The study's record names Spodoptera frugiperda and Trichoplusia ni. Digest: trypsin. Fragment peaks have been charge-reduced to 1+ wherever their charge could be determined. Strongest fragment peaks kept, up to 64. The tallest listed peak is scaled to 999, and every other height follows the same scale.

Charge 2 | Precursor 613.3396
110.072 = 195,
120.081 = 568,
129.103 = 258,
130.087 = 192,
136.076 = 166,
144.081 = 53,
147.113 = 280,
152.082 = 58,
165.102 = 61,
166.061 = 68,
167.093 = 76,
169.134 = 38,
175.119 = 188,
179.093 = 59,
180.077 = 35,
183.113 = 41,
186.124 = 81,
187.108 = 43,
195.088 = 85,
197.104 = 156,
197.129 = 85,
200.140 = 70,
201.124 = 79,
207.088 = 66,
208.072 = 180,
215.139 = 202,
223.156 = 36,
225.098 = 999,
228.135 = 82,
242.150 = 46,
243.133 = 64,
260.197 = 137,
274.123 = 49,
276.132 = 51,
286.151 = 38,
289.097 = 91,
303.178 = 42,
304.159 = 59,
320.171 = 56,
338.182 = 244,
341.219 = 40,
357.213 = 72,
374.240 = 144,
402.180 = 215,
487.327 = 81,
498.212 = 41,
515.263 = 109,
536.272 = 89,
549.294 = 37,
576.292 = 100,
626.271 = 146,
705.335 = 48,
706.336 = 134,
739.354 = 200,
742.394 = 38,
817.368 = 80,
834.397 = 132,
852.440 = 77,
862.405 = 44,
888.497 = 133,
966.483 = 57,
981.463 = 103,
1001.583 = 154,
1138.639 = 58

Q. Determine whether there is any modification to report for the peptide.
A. Yes. Reportable: carbamidomethylation on C4.

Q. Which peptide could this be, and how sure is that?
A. SHLC[+57.0215]QLLNLK
Probability: 0.99
Alternative assignments: none in contention

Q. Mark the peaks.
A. 110.072 (imm H); 129.103 (y1-H2O); 130.087 (y1-NH3); 147.113 (y1); 197.104 (a2); 200.140 (LN-CO internal); 207.088 (b2-H2O); 225.098 (b2); 228.135 (LN internal); 242.150 (QL internal); 260.197 (y2); 274.123 (LC[+57.0215] internal); 289.097 (C[+57.0215]Q internal); 320.171 (b3-H2O); 338.182 (b3); 341.219 (LLN internal); 357.213 (y3-NH3); 374.240 (y3); 402.180 (LC[+57.0215]Q internal); 487.327 (y4); 498.212 (b4); 515.263 (LC[+57.0215]QL internal); 626.271 (b5); 739.354 (b6); 852.440 (b7); 888.497 (y7); 966.483 (b8); 1001.583 (y8); 1138.639 (y9)

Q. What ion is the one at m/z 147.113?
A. Peak m/z 147.113 -> y1: the last residue (K), charge 1+.

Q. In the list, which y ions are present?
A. y1, y2, y3, y4, y7, y8 and y9.

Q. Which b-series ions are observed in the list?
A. b2, b3, b4, b5, b6, b7 and b8.